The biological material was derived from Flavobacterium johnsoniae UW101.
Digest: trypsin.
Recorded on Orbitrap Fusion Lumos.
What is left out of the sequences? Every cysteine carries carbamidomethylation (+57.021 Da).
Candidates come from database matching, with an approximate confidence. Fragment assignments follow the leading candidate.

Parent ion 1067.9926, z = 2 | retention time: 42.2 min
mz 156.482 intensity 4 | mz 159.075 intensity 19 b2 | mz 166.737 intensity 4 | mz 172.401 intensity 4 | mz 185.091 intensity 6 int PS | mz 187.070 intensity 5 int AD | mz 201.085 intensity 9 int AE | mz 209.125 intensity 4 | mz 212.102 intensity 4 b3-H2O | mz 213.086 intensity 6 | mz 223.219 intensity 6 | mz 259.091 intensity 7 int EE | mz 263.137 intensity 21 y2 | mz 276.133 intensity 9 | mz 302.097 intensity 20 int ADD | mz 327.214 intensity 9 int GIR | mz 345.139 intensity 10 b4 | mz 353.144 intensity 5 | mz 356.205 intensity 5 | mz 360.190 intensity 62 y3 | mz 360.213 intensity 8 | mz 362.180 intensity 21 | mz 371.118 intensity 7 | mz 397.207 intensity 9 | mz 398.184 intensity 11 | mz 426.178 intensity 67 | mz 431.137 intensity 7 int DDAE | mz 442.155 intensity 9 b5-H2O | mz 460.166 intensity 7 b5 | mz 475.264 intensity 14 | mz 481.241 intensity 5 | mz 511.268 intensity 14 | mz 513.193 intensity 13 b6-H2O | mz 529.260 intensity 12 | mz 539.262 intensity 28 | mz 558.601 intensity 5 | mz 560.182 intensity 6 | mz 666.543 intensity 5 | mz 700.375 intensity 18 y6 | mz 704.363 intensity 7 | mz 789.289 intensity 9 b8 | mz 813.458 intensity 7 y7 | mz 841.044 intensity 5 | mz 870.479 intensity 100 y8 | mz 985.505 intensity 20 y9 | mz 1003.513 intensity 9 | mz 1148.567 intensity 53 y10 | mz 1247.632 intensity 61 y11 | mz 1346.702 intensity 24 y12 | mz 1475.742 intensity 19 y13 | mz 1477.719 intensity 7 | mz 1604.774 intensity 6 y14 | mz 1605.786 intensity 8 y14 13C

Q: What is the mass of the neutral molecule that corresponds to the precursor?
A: Neutral mass: 2133.971 Da; formula: (m/z − 1.00728) × 2.

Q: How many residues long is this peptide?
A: 20 amino acid residues.

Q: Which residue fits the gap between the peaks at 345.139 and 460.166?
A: The gap is 115.027, which matches aspartate (D), residue mass 115.027.

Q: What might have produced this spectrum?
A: SAADDAEEVVYDGIRPSPPF (99%)